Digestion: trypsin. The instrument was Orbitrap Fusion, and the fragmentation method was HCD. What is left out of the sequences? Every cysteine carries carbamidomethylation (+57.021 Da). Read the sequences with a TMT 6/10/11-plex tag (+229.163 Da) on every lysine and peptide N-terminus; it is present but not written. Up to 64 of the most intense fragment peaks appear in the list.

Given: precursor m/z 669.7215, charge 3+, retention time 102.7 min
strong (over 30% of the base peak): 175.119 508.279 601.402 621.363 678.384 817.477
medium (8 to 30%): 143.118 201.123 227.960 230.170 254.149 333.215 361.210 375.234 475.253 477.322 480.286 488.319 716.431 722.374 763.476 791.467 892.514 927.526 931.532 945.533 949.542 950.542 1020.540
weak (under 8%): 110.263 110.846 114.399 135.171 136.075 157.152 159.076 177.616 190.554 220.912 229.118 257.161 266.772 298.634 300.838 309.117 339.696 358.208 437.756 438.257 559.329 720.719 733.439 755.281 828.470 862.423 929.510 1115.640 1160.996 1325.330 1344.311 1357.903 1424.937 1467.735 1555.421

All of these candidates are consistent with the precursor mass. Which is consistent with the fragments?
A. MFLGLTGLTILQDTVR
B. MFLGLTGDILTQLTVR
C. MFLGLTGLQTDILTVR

The answer is MFLGLTGLQTDILTVR, option C.

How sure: 0.99
Ions assigned:
y1: 175.12
y3: 375.23
y4: 488.32
y5: 601.40
y6: 716.43
y7: 817.48
y8: 945.53
y10: 1115.64
b1: 361.21
b2: 508.28
b3: 621.36
b4: 678.38
b5: 791.47
b6: 892.51
b7: 949.54
y2-NH3: 257.16
y3-NH3: 358.21
y8-H2O: 927.53
b7-H2O: 931.53
a1: 333.22
a2: 480.29
a5: 763.48
TG internal: 159.08
TV internal: 201.12
DI internal: 229.12
tag ion: 230.17
b7 M+1: 950.54